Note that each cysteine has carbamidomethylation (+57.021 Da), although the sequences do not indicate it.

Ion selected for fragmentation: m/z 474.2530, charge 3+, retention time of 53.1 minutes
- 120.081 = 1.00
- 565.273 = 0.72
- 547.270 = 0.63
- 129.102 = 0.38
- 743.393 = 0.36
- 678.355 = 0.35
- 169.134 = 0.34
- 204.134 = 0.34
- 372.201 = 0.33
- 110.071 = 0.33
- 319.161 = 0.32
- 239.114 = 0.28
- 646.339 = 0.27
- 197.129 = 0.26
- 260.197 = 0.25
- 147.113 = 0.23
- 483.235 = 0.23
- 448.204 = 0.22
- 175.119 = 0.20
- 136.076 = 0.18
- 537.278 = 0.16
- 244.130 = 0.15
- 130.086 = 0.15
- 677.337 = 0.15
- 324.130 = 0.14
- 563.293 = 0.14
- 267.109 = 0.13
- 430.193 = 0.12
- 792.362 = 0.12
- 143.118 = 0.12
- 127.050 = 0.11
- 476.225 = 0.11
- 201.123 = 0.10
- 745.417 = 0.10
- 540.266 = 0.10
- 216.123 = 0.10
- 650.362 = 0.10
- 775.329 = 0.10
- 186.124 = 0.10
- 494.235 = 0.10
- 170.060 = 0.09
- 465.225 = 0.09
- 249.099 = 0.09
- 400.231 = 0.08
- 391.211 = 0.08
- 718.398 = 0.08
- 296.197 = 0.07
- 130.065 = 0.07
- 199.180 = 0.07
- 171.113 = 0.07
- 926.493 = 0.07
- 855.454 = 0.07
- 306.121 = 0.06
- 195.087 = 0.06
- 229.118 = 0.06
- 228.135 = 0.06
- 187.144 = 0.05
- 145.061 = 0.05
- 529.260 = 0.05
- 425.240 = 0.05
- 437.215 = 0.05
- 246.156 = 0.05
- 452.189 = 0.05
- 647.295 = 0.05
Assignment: EHGIGALPVVEN(+0.98)GK
Estimated confidence: 0.99
Alternatives: -
PTMs: deamidation on N12 | Molecular formula: C62H101N17O21 | Theoretical neutral mass: 1419.7358 Da | Precursor error: +1.0 ppm | Explained intensity: 66% | Precursor neutral mass: 1419.737 Da
Fragment ions:
110.07,H immonium
129.10,y1-H2O
130.09,y1-NH3
143.12,int. GI-CO
147.11,y1
169.13,int. PV-CO
171.11,int. GI
186.12,y2-H2O
195.09,int. HG
197.13,int. PV
201.12,int. VE-CO
204.13,y2
228.14,int. GIG
229.12,int. VE
239.11,a2
249.10,b2-H2O
267.11,b2
296.20,int. PVV
306.12,b3-H2O
319.16,y3
324.13,b3
372.20,y7²⁺
425.24,int. PVVE
430.19,y4-H2O
437.22,b4
448.20,y4
476.23,b5-H2O
494.24,b5
529.26,y5-H2O
537.28,a6
540.27,int. PVVEN(+0.98)
547.27,y5
565.27,b6
646.34,y6
650.36,a7
678.36,b7
743.39,y7

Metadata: The digesting enzyme was trypsin. Mass spectrometer: Orbitrap Exploris 480. Fragmentation method: HCD.